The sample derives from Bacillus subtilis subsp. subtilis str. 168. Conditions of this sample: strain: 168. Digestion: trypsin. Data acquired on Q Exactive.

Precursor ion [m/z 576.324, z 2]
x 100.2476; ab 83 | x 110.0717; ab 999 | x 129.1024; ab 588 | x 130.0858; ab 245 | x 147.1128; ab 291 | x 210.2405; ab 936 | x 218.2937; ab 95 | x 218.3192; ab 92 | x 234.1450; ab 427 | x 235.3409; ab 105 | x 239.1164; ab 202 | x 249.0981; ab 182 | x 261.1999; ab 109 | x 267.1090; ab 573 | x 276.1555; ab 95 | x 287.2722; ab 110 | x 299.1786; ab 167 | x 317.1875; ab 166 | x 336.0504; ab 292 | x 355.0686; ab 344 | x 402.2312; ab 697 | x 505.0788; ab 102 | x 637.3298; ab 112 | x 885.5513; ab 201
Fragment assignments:
- H immonium, 110.0717
- y4, 402.2312
- y1-H2O, 129.1024
- b2, 267.1090
- y2, 234.1450
- y1, 147.1128
- y1-NH3, 130.0858
- a2, 239.1164
- b2-H2O, 249.0981
- b5, 637.3298
Proposed sequence: HEKLEIPASK
ID confidence: 99%
Modified residues: none; Explained intensity: 60%; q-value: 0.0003; Protein: Small ribosomal subunit protein uS8 (rpsH, P12879); Observed mass: 1150.633 Da; Residues the ladder does not order: H1-E2, K3-E5, P7-A8